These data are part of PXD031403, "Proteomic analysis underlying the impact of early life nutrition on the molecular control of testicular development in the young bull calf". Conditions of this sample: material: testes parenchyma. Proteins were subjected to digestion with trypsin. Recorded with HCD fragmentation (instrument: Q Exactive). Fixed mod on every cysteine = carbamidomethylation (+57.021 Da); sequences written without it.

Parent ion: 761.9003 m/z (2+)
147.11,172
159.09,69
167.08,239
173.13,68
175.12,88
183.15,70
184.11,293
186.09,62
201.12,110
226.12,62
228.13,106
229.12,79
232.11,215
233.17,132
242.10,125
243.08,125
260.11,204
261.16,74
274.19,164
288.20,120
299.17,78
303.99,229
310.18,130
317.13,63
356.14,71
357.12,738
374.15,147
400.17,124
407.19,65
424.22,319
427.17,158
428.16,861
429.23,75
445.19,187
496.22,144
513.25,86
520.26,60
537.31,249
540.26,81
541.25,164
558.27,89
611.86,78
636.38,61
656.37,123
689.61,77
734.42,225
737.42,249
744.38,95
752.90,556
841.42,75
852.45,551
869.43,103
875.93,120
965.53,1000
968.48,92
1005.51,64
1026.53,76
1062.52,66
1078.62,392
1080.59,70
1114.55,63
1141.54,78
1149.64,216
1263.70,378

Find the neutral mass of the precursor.
Applying (m/z − 1.00728) × 2 yields 1521.786 Da.

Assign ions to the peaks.
147.11: y1, 310.18: y2, 424.22: y3, 537.31: y4, 636.38: y5, 737.42: y6, 852.45: y7, 965.53: y8, 1078.62: y9, 1149.64: y10, 1263.70: y11, 260.11: b2, 374.15: b3, 445.19: b4, 558.27: b5, 407.19: y3-NH3, 242.10: b2-H2O, 243.08: b2-NH3, 356.14: b3-H2O, 357.12: b3-NH3, 427.17: b4-H2O, 428.16: b4-NH3, 540.26: b5-H2O, 541.25: b5-NH3, 869.43: b8-H2O, 968.48: b9-H2O, 232.11: a2, 752.90: precursor-H2O^2, 173.13: TV-CO internal, 186.09: NA internal, 201.12: TV internal, 228.13: IN internal, 229.12: ID internal, 299.17: NAI internal, 317.13: MNA internal

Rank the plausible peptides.
QMNAIIDTVINYK [confident]

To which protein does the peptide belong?
SWI/SNF related, matrix associated, actin dependent regulator of chromatin, subfamily a, member 2 (SMARCA2, A0A3Q1LRS4), residues 1368 to 1380.

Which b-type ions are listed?
b2, b3, b4 and b5.

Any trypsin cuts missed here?
Count: 0.

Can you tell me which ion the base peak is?
For m/z 965.53, the assignment is y8: the last 8 residues (IDTVINYK), charge 1+.